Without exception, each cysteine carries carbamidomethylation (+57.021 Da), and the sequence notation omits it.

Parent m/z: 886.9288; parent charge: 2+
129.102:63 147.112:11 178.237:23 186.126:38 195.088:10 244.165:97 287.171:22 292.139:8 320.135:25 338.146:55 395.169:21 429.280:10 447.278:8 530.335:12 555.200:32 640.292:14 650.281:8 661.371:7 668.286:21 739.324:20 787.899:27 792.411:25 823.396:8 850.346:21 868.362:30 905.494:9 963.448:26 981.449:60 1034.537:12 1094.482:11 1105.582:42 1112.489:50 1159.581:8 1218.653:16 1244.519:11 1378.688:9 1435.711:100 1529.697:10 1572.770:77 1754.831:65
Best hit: EAHGCLAELMMTGKPK
Match confidence: confident
Other contenders: nothing close
PTMs: only the fixed ones | Formula: C74H125N21O23S3 | Monoisotopic mass: 1771.8419 Da | Error: +0.6 ppm | Matched intensity: 86% | Neutral mass: 1771.843 Da | Order not fixed by the main ion series: E1-A2, G13-K14
Peak labels: y1 147.112, y2 244.165, y4 429.280, y5 530.335, y6 661.371, y7 792.411, y8 905.494, y9 1034.537, y10 1105.582, y11 1218.653, y12 1378.688, y13 1435.711, y14 1572.770, b3 338.146, b4 395.169, b5 555.200, b6 668.286, b7 739.324, b8 868.362, b9 981.449, b10 1112.489, b14 1529.697, y1-H2O 129.102, b3-H2O 320.135, b6-H2O 650.281, b8-H2O 850.346, b9-H2O 963.448, b10-H2O 1094.482, a6 640.292, internal GK 186.126, internal HG 195.088, internal TGK 287.171

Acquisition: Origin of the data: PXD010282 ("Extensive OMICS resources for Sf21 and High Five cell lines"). Organisms in this study: Spodoptera frugiperda and Trichoplusia ni. Sample details: strain: High Five; material: cells; extract: tryptic peptides, high pH reversed-phase prefractionated; method: MaxQuant Andromeda peak list, HCD FTMS. The enzyme used for digestion was trypsin. Multiply charged fragments may be listed at their singly charged m/z, since the data were charge-deconvoluted.